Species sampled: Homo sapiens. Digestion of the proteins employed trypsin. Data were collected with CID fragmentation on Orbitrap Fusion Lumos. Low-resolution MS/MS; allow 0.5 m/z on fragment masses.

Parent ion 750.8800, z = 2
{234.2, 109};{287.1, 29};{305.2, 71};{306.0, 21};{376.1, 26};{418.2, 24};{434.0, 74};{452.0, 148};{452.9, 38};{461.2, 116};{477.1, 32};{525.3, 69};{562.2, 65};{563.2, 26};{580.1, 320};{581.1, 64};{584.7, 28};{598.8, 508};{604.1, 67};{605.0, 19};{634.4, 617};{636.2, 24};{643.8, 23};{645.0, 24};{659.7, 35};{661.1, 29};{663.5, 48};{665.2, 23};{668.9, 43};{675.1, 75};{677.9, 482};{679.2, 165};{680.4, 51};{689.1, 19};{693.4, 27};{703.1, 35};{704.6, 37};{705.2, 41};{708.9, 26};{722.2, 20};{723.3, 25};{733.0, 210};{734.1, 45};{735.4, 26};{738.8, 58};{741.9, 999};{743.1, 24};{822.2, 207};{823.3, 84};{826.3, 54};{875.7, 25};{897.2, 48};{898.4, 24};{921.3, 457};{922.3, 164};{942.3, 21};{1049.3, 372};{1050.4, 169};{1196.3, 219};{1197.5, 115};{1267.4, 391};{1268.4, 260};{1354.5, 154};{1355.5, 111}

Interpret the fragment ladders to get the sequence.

The precursor at m/z 750.8800 with charge 2+ has a neutral mass of 1499.745 Da.

For the y series, read from the C-terminus and start from water plus a proton (19.018):
y? 452.0: +433.0 = an unread stretch
y? 580.1: +128.1 = Q
y? 679.2: +99.1 = V
y? 826.3: +147.1 = F
y? 897.2: +70.9 = A
What remains between the final y ion and the whole peptide (MH+)? 603.6 = an unread stretch

Take a proton (1.007) as the start and read the b series from the N-terminus:
b2 418.2: +417.2 = a gap (could be G + M, or S + T, after taking off the terminal +229.16, in either order)
b? 604.1: +185.9 = a gap (could be W, or A + D, or E + G, or S + V, in either order)
b? 675.1: +71.0 = A
b? 822.2: +147.1 = F
b? 921.3: +99.1 = V
b? 1049.3: +128.0 = Q
b? 1196.3: +147.0 = F
b? 1267.4: +71.1 = A
b? 1354.5: +87.1 = S
Interval from the last b ion to the full peptide (MH+ less H2O): 128.2 = Q

Reading, N- to C-terminus: <gap 417.2><gap 185.9>AFVQFASQ (unresolved stretches are given as masses).

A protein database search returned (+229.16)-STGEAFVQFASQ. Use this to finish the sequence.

The gap of 417.2 is (+229.16)-ST, calculated 417.243.
The gap of 185.9 is GE, calculated 186.064.
Total: 1499.746 Da calculated, 1499.745 Da from the precursor.

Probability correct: 99%
Ions assigned: y4+ 452.0; y5+ +Q 580.1; y6+ +V 679.2; y7+ +F 826.3; y8+ +A 897.2; b2+ +(+229.16)-ST 418.2; b4+ +GE 604.1; b5+ +A 675.1; b6+ +F 822.2; b7+ +V 921.3; b8+ +Q 1049.3; b9+ +F 1196.3; b10+ +A 1267.4; b11+ +S 1354.5; y4-H2O+ 434.0; y5-H2O+ 562.2; y6-H2O+ 661.1; prec-H2O++ 741.9; y4+ M+1 452.9; y5+ M+1 581.1; b4+ M+1 605.0; b6+ M+1 823.3; y8+ M+1 898.4; b7+ M+1 922.3; b8+ M+1 1050.4; b9+ M+1 1197.5; b10+ M+1 1268.4; b11+ M+1 1355.5